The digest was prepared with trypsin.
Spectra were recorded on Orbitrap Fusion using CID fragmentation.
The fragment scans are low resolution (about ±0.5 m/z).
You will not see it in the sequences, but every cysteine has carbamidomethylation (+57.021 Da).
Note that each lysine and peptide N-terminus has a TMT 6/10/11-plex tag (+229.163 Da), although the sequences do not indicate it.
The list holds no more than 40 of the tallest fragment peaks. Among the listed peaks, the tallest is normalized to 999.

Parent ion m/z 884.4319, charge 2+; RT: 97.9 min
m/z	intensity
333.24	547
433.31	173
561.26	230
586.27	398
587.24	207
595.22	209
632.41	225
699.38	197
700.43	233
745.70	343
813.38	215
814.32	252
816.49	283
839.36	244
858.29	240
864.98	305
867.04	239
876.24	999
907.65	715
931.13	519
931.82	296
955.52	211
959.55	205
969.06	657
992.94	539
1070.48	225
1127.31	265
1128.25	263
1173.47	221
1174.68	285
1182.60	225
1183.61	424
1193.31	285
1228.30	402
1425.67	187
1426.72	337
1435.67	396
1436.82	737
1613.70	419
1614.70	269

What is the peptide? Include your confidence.
LNELNACEFDSAR
Estimated confidence: secure, 99%

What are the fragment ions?
y3: 333.24
y5: 595.22
y8: 955.52
y10: 1182.60
y12: 1425.67
b3: 586.27
b4: 699.38
b5: 813.38
b8: 1173.47
b10: 1435.67
p-NH3++: 876.24
b3 13C: 587.24

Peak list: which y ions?
y3, y5, y8, y10 and y12.

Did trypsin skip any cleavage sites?
No.